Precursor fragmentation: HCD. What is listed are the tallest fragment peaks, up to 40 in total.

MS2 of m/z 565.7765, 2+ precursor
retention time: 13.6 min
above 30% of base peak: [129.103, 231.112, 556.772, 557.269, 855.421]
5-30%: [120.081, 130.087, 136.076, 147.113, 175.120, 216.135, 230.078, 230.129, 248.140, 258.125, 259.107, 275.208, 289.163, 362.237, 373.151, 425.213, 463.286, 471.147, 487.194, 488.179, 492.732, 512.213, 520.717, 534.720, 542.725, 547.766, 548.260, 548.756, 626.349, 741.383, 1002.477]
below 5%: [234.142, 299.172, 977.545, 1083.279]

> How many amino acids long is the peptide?
A total of 9 residues.

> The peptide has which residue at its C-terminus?
K = lysine.

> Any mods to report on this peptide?
Negative.

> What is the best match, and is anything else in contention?
- QFNDYTSKK, 0.99

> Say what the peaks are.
[(147.113, "y1"), (275.208, "y2"), (362.237, "y3"), (463.286, "y4"), (626.349, "y5"), (741.383, "y6"), (855.421, "y7"), (1002.477, "y8"), (492.732, "b8++"), (129.103, "y1-H2O"), (130.087, "y1-NH3"), (258.125, "b2-H2O"), (259.107, "b2-NH3"), (373.151, "b3-NH3"), (487.194, "b4-H2O"), (488.179, "b4-NH3"), (248.140, "a2"), (556.772, "p-H2O++"), (557.269, "p-NH3++"), (216.135, "int(SK)"), (230.078, "int(ND)"), (120.081, "immonium F"), (136.076, "immonium Y")]

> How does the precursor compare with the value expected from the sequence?
Against the calculated m/z of 565.7775, the error is -1.7 ppm.

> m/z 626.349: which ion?
It is y5 at m/z 626.349: the last 5 residues (YTSKK), charge 1+.

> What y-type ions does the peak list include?
y1, y2, y3, y4, y5, y6, y7 and y8.

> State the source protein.
Cholinesterase (BCHE, P06276), residues 588 to 596.